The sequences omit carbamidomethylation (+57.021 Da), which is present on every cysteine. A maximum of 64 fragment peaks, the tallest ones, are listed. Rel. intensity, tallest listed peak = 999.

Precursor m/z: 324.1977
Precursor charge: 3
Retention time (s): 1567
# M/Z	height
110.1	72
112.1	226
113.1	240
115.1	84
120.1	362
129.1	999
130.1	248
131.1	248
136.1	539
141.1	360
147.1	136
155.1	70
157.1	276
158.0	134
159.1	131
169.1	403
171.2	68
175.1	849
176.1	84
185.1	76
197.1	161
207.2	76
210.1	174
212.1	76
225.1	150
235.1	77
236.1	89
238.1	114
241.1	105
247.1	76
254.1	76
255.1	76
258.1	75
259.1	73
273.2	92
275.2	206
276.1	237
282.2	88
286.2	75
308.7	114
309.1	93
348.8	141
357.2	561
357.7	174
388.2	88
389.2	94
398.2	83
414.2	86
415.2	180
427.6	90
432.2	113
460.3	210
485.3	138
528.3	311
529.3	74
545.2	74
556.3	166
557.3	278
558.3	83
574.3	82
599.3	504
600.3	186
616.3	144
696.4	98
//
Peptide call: VGTPAITRR - 0.99
Elemental formula: C41H75N15O12 | Monoisotopic mass: 969.5720 Da | Mass error: -0.7 ppm | Matched intensity: 33% | Backbone bonds with an ion: 5 of 8 | Protein: Serine hydroxymethyltransferase (glyA, Q8XA55) | Protein's organism: Escherichia coli | Neutral mass: 969.571 Da
Peak identities:
129.1 a2
157.1 b2 or y1-H2O
169.1 b4-H2O^2+
175.1 y1
258.1 b3
273.2 y4^2+
308.7 y5^2+
357.2 y6^2+
415.2 y3-NH3
432.2 y3
545.2 y4
616.3 y5

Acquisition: Organism: Escherichia coli. Recorded for this sample: material: cells. Protein cleavage by trypsin. Source instrument: Orbitrap Fusion Lumos. MS2 resolution: low (0.5 m/z tolerance).